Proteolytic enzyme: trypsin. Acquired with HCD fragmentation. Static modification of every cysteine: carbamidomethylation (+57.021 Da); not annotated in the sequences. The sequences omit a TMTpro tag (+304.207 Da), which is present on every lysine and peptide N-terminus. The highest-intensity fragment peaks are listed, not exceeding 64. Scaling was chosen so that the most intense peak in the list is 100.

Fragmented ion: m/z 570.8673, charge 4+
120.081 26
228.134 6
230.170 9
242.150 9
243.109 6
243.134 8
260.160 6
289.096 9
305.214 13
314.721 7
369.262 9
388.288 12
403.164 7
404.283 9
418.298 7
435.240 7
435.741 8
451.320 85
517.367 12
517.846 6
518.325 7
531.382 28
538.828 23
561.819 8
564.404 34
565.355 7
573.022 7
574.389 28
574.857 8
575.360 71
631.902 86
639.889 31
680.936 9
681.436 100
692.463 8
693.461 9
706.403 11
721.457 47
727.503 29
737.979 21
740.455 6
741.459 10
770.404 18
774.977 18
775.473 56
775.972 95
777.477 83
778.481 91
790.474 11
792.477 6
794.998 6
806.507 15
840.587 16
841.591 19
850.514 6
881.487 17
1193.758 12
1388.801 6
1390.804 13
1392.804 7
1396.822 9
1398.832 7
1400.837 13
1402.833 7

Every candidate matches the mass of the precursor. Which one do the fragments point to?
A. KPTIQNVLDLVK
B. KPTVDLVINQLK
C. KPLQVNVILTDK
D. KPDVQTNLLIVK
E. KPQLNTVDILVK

Select B (KPTVDLVINQLK).

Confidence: 0.99
Peak identities: b7^2 681.436 | b6^2 631.902 | y1 451.320 | b5^2 575.360 | y2 564.404 | b8^2 737.979 | y4 806.507 | cleaved tag 305.214 | b1^2 369.262 | y3 692.463 | b4^2 517.846 | b10-NH3^2 850.514 | b9^2 794.998